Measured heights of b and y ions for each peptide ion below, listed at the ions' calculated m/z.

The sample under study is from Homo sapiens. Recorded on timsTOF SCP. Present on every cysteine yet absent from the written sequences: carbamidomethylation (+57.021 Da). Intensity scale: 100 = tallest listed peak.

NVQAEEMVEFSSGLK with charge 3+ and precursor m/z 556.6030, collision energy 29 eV
317.218 52 y3
342.177 33 b3
384.200 55 y7++
404.250 44 y4
413.214 61 b4
433.735 59 y8++
491.282 42 y5
542.257 32 b5
638.351 76 y6
671.299 96 b6
727.845 48 y13++
767.393 100 y7
802.340 35 b7
866.462 55 y8
997.502 19 y9
1126.545 39 y10

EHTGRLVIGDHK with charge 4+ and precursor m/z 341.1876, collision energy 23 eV
267.109 39 b2
284.172 41 y2
291.143 93 b5++
399.199 85 y3
453.761 71 b8++
456.220 97 y4
569.304 100 y5
581.279 60 b5
694.363 69 b6

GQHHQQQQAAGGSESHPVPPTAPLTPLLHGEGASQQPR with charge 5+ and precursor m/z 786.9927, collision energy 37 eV
358.665 62 b6++
400.230 56 y3
460.205 25 b4
486.723 70 b8++
522.242 41 b9++
533.755 65 y10++
557.760 78 b10++
588.264 56 b5
590.297 59 y11++
686.358 45 y6
695.365 46 y13++
716.322 50 b6
743.379 17 y7
745.889 100 y14++
766.335 91 b15++
834.865 62 b16++
844.381 25 b7
850.958 59 y16++
872.422 55 y8
883.391 89 b17++
929.444 28 y9
932.925 42 b18++
985.526 64 y19++
1034.053 52 y20++
1043.477 48 b9
1066.502 44 y10
1080.502 57 b21++
1531.663 30 b15

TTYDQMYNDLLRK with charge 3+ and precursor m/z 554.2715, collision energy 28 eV
303.214 46 y2
461.261 87 y7++
529.382 67 y4
590.811 100 y9++
644.409 41 y5
648.324 79 y10++
729.856 69 y11++
757.851 72 b12++
758.452 23 y6
780.380 63 y12++
921.515 75 y7
1052.556 63 y8
1180.614 34 y9

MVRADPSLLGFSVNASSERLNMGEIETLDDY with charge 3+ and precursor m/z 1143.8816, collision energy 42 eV
297.108 76 y2
387.217 35 b3
412.135 65 y3
525.219 45 y4
573.281 31 b5
626.267 100 y5
637.832 62 b12++
755.309 40 y6
779.906 79 b15++
823.422 46 b16++
849.388 20 y14++
868.393 27 y7
983.534 26 b9
1009.510 60 b19++
1066.052 84 b20++
1123.073 47 b21++
1188.594 71 b22++
1338.168 35 b25++
1402.689 44 b26++

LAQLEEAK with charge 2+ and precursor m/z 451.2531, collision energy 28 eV
313.187 25 b3
347.193 14 y3
476.235 47 y4
589.319 95 y5
717.378 45 y6
788.415 100 y7

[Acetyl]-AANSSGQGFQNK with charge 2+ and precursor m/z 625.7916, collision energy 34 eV
261.156 69 y2
299.135 39 b3
386.167 77 b4
389.214 38 y3
473.199 39 b5
530.221 55 b6
536.283 42 y4
593.304 63 y5
715.301 59 b8
721.363 94 y6
778.384 100 y7
865.416 45 y8
952.448 36 y9
1066.491 34 y10

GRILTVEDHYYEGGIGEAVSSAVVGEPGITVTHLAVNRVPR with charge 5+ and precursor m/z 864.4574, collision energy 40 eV
371.240 8 y3
511.275 44 b9++
541.346 21 b5
674.338 51 b11++
681.902 25 y12++
738.859 44 b12++
766.955 38 y14++
795.881 61 b14++
815.481 100 y15++
852.423 40 b15++
880.002 47 y16++
880.934 55 b16++
884.484 21 b8
908.513 48 y17++
945.455 48 b17++
958.047 45 y18++
980.974 27 b18++
1007.581 25 y19++
1021.543 35 b9
1043.100 52 y20++
1117.540 32 b21++
1130.132 44 y22++
1184.606 9 b10
1202.593 44 b23++
1261.749 28 y11
1345.159 24 b26++

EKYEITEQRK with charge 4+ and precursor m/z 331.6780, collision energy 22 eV
258.145 67 b2
332.171 84 b5++
421.208 50 b3
431.272 73 y3
452.248 100 y7++
560.315 73 y4
774.447 72 y6